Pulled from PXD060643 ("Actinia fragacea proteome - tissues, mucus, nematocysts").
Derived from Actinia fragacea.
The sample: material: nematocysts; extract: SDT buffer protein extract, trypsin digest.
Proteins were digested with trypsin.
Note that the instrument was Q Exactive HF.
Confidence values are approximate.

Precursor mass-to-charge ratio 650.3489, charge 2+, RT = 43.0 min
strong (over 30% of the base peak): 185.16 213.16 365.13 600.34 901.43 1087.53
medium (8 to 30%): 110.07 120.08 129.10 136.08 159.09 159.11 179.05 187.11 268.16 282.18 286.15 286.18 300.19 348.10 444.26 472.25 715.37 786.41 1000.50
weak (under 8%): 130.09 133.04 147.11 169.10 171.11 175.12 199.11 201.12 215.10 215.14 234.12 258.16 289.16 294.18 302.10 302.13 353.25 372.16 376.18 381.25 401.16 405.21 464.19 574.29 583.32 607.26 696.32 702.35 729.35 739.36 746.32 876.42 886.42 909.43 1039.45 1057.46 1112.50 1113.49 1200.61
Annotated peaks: 600.34 [y6], 1087.53 [y11], 185.16 [a2], 901.43 [y9], 213.16 [b2], 159.11 [int. SV-CO], 282.18 [b3-H2O], 786.41 [y8], 1000.50 [y10], 187.11 [int. SV], 300.19 [b3], 715.37 [y7], 175.12 [y1], 302.13 [int. SVD], 289.16 [y3], 201.12 [int. LS], 215.14 [int. TL], 381.25 [b4-H2O], 169.10 [int. SV-H2O], 215.10 [int. VD], 1200.61 [y12], 171.11 [int. LG], 401.16 [int. VDAD], 583.32 [y6-NH3], 199.11 [int. PT], 302.10 [int. DAD]
Proposed peptide: VLSVDADPTLGGR, 99%
Modified residues: none | Calculated mass: 1298.6830 Da | Precursor mass error: +0.2 ppm